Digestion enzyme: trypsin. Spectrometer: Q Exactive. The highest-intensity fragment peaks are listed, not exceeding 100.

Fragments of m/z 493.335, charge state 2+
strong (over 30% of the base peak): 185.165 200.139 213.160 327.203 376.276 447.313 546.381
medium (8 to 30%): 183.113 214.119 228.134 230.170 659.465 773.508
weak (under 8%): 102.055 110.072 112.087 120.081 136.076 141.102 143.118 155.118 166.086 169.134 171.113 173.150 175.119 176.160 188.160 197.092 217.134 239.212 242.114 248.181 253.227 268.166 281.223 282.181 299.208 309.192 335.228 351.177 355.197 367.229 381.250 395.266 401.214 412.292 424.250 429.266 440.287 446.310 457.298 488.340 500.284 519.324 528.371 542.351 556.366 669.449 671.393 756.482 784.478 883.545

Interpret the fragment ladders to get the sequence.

At charge 2+, a precursor m/z of 493.335 gives a neutral mass of 984.655 Da.

y series, read from the C-terminus, beginning at water plus a proton (19.018):
y1 376.276: +357.258 = K(+229.16)
y2 447.313: +71.037 = A
y3 546.381: +99.068 = V
y4 659.465: +113.084 = L/I
y5 773.508: +114.043 = N
Going from the last y ion to the whole peptide (MH+): 212.15 = a gap that could be L/I + V

Starting from a proton (1.007), the b series reads from the N-terminus:
b2 213.160: +212.153 = a gap that could be L/I + V
b3 327.203: +114.043 = N
b4 440.287: +113.084 = L/I
End of the b ladder to MH+ - H2O: 527.37 = a gap of unknown composition

These steps get as far as [212.153 Da]NLVAK(+229.16), leaving the gaps open. I and L are not distinguished.

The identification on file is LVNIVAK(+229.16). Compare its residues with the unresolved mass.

The gap of 212.153 is LV, calculated 212.152.
Calculated mass 984.653 Da; observed 984.655 Da.

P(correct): 98%
Ions assigned: 546.381 y3 | 447.313 y2 | 185.165 a2 | 327.203 b3 | 200.139 int(NI-CO) | 213.160 b2 | 376.276 y1 | 230.170 tag ion | 773.508 y5 | 228.134 int(NI) | 659.465 y4 | 214.119 int(VN) | 143.118 int(VA-CO) | 412.292 a4 | 440.287 b4 | 756.482 y5-NH3 | 309.192 b3-H2O | 299.208 a3 | 528.371 y3-H2O | 171.113 int(VA)